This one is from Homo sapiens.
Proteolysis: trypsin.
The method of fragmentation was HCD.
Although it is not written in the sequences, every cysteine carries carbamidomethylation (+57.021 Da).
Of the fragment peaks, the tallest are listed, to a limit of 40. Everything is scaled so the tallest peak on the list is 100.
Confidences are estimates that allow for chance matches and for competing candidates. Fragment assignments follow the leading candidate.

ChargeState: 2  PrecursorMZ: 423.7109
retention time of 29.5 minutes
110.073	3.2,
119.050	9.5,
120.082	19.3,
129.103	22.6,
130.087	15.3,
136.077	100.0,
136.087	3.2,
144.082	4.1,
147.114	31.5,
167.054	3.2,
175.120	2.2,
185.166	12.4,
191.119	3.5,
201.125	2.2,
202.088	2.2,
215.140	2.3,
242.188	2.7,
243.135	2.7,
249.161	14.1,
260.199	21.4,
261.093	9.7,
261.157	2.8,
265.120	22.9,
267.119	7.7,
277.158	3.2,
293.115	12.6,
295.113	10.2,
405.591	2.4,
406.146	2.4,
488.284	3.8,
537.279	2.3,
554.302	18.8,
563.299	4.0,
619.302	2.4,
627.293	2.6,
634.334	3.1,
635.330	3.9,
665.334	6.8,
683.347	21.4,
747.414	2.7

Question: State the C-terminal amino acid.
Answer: K (lysine).

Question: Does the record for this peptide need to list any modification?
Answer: No, none to report.

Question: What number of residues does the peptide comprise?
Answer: 6 residues long.

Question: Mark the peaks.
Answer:
147.114: y1
260.199: y2
554.302: y4
683.347: y5
293.115: b2
129.103: y1-H2O
130.087: y1-NH3
242.188: y2-H2O
537.279: y4-NH3
665.334: y5-H2O
406.146: b3-H2O
265.120: a2
249.161: internal YL-CO
261.093: internal EM
267.119: internal MY-CO
277.158: internal YL
295.113: internal MY
136.077: Y immonium

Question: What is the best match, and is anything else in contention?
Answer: YEMYLK 95%

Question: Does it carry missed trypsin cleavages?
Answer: None.

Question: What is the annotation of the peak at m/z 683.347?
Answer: The peak at m/z 683.347 comes from y5, that is, the last 5 residues (EMYLK), charge 1+.